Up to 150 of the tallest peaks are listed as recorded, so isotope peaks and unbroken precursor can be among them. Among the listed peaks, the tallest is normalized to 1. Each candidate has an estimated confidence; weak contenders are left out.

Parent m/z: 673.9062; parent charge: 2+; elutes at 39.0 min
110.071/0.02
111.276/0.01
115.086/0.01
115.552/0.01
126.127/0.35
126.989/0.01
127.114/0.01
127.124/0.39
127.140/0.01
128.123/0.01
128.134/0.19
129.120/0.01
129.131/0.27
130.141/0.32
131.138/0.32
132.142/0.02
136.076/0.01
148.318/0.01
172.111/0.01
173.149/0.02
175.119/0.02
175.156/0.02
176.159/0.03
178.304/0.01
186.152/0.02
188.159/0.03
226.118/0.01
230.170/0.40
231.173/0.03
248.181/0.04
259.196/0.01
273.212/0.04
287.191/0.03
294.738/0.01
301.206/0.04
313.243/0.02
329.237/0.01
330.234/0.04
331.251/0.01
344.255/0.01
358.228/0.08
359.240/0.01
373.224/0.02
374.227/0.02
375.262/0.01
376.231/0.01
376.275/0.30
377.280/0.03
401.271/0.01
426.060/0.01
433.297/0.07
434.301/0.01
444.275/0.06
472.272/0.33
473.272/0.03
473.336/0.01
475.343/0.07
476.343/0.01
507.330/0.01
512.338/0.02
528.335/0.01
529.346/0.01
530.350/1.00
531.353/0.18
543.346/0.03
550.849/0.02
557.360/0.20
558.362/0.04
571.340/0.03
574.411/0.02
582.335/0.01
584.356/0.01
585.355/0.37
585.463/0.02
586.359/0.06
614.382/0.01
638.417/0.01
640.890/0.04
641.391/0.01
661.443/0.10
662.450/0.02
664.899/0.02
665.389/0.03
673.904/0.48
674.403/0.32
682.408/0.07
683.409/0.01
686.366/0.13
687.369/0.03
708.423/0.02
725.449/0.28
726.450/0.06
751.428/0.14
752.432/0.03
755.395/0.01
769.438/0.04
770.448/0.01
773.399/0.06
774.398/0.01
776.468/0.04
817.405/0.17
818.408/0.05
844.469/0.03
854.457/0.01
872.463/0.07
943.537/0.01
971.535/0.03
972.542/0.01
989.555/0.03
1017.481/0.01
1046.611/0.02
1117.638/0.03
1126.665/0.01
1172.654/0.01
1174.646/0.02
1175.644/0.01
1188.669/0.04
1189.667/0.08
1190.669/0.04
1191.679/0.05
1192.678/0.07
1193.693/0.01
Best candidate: (tmt)-AGNVDSVVK(tmt)
Certainty: firm
Cleavages seen: 8 of 8
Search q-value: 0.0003
From protein: Ras GTPase-activating-like protein IQGAP2 (Iqgap2, Q3UQ44)
Observed mass: 1345.798 Da
Order not fixed by the main ion series: none
What each peak is:
673.904	parent++
230.170	intact tag
127.124	tag reporter
126.127	tag reporter
472.272	b3
130.141	tag reporter
131.138	tag reporter
674.403	parent++ M+1
376.275	y1
129.131	tag reporter
128.134	tag reporter
686.366	b5
661.443	y4
358.228	b2
475.343	y2
872.463	b7
444.275	a3
773.399	b6
330.234	a2
776.468	y5
273.212	a1
301.206	b1
543.346	a4
971.535	b8
665.389	parent-NH3++
377.280	y1 M+1
571.340	b4
844.469	a7
231.173	intact tag M+1
687.369	b5 M+1
473.272	b3 M+1
1046.611	y8
664.899	parent-H2O++
662.450	y4 M+1
574.411	y3
132.142	tag reporter M+1
774.398	b6 M+1
854.457	b7-H2O
943.537	a8
972.542	b8 M+1
476.343	y2 M+1
755.395	b6-H2O
127.140	tag reporter
128.123	tag reporter

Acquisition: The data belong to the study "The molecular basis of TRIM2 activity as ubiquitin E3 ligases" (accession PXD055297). The study covers Homo sapiens and Mus musculus. The proteins underwent trypsin digestion. The spectra were recorded with HCD fragmentation.